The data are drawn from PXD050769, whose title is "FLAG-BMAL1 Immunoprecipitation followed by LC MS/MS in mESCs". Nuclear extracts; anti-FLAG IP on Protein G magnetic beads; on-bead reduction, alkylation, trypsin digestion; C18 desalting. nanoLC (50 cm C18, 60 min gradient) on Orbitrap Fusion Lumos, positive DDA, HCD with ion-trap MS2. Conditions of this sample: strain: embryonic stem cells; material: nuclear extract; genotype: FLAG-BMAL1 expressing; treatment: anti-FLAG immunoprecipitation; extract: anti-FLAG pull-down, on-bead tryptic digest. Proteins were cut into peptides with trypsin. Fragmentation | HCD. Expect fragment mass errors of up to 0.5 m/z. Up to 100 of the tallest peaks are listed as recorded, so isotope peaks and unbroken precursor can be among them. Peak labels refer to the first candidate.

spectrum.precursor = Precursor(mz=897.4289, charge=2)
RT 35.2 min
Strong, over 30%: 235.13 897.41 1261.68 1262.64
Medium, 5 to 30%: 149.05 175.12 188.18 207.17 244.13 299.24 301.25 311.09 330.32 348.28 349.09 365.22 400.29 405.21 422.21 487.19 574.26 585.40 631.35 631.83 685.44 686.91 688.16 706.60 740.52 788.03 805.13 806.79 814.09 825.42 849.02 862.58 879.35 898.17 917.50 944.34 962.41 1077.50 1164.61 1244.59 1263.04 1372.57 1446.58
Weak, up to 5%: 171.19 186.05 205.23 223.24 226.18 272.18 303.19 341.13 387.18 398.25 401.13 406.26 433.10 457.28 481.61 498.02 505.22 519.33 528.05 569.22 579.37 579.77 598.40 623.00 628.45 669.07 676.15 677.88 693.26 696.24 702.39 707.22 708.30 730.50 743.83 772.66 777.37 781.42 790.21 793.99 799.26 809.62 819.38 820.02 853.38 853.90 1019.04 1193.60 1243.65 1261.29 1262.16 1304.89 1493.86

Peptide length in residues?
Residues: 17.

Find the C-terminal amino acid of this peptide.
Lysine, written K.

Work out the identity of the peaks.
- a2, 207.17
- y2-18, 226.18
- b2, 235.13
- y2, 244.13
- y3, 301.25
- b3, 348.28
- b4-18, 387.18
- y4, 400.29
- y4 M+1, 401.13
- b4, 405.21
- y5, 487.19
- a5, 505.22
- y6, 574.26
- y12(2+), 631.35
- y7-17, 685.44
- y7, 702.39
- y16(2+), 853.90
- y9, 917.50
- y10, 1077.50
- y11, 1164.61
- y12-18, 1243.65
- y12-17, 1244.59
- y12, 1261.68

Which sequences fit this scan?
SFLGQPSC(cam)SQQSSVGPK, probability 99%

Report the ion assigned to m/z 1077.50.
The peak at m/z 1077.50 is the ion y10, which here means the last 10 residues (CSQQSSVGPK), charge 1+.

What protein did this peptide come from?
Fibrosin-like 1 (Fbrsl1, A0A571BFB2), residues 293 to 309.